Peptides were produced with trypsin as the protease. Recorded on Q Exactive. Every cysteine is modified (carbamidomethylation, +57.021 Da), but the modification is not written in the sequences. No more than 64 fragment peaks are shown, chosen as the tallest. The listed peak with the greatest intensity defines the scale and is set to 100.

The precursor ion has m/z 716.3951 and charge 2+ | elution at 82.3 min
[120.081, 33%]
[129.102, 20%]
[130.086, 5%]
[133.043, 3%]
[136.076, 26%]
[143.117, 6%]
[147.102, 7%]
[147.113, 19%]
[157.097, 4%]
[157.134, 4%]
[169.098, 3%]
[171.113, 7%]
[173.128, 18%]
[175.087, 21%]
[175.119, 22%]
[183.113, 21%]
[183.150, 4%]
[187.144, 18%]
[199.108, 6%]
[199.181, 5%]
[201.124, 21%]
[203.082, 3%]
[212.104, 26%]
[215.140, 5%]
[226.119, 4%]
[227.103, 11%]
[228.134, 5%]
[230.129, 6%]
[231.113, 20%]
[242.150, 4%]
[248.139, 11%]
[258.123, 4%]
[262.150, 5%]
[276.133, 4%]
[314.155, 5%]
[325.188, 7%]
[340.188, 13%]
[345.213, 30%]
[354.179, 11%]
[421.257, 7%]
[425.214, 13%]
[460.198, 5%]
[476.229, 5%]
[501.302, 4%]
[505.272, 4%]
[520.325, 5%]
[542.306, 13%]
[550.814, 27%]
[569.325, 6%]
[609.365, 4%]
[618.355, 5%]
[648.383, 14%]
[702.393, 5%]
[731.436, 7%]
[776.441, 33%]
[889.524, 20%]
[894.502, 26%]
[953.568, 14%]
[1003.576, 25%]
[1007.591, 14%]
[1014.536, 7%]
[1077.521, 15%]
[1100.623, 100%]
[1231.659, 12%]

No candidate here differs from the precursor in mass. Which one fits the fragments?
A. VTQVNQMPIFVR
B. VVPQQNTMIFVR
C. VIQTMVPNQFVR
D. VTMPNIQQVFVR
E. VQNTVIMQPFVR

VTMPNIQQVFVR, labeled D.

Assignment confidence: near certain
Peak assignments:
175.119,y1
421.257,y3
520.325,y4
648.383,y5
776.441,y6
889.524,y7
1003.576,y8
1100.623,y9
550.814,y9 2+
1231.659,y10
201.124,b2
542.306,y9-NH3 2+
183.113,b2-H2O
314.155,b3-H2O
173.128,a2
212.104,int PN
228.134,int NI
242.150,int IQ
325.188,int PNI
120.081,imm(F)